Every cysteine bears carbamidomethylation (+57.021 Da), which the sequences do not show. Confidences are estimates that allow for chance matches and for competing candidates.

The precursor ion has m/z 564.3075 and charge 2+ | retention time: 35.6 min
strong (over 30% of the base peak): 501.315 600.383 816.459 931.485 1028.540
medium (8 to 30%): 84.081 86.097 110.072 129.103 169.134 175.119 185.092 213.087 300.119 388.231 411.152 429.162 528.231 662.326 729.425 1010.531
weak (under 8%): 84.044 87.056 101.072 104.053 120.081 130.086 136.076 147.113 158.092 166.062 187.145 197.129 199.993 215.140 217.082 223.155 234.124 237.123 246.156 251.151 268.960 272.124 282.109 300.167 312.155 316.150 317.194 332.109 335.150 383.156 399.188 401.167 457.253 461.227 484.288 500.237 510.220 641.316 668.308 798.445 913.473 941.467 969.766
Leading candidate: VPDSEVIAAAR (0.99)
Modifications: none
Monoisotopic mass: 1126.5982 Da
Precursor mass error: +2.0 ppm
Matched intensity: 84%
Backbone bonds with an ion: 10 of 10
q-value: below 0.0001
Neutral mass: 1126.600 Da
Order not fixed by the main ion series: none
Labelled peaks: 175.12 = y1, 246.16 = y2, 317.19 = y3, 388.23 = y4, 501.32 = y5, 600.38 = y6, 729.43 = y7, 816.46 = y8, 931.49 = y9, 1028.54 = y10, 197.13 = b2, 312.16 = b3, 399.19 = b4, 528.23 = b5, 158.09 = y1-NH3, 300.17 = y3-NH3, 484.29 = y5-NH3, 798.45 = y8-H2O, 913.47 = y9-H2O, 1010.53 = y10-H2O, 510.22 = b5-H2O, 169.13 = a2, 500.24 = a5, 185.09 = int(PD-CO), 213.09 = int(PD), 217.08 = int(SE), 282.11 = int(PDS-H2O), 300.12 = int(PDS), 316.15 = int(SEV), 332.11 = int(DSE), 429.16 = int(PDSE), 641.32 = int(PDSEVI), 84.04 = Imm-E-H2O, 86.10 = Imm-L/I

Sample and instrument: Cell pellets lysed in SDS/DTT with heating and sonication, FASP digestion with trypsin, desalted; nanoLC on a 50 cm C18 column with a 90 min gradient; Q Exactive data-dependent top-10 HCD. Recorded for this sample: organism: Treponema phagedenis; material: cell pellet. Proteolysis: trypsin. Instrument: Q Exactive.